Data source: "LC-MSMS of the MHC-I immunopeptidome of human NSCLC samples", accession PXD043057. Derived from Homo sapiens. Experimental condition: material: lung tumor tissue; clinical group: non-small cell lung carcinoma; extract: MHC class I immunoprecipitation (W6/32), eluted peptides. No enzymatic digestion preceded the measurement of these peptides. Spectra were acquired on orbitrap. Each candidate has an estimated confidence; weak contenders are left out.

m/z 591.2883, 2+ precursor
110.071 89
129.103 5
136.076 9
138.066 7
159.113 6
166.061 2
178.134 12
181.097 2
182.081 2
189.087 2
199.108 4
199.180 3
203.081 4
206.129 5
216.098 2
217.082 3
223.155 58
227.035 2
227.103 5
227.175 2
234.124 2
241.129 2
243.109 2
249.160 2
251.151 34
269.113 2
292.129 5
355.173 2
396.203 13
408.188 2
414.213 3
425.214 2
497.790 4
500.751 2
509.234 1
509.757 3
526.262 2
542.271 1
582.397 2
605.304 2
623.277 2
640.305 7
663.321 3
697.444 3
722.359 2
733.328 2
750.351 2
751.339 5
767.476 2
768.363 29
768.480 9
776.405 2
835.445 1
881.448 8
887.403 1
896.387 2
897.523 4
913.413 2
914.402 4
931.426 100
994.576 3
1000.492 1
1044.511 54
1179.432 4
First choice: HLYQNTRSY (99%)
PTMs: none
Error: -0.4 ppm
Share of listed intensity explained: 78%
Cleavages seen: 8 of 8
From protein: Zinc finger and BTB domain-containing protein 1 (ZBTB1, Q9Y2K1)
Position in protein: 242-250
Species: Homo sapiens
Fragment ions:
Imm-H 110.071
Imm-Y 136.076
y1 182.081
int NT 216.098
a2 223.155
int QN 243.109
b2 251.151
y2 269.113
int YQ 292.129
b3-H2O 396.203
y3-NH3 408.188
b3 414.213
y3 425.214
b8^2 500.751
y4-NH3 509.234
y4 526.262
b4 542.271
y5-NH3 623.277
y5 640.305
y6-H2O 750.351
y6-NH3 751.339
y6 768.363
y7-H2O 913.413
y7-NH3 914.402
y7 931.426
b8 1000.492
y8 1044.511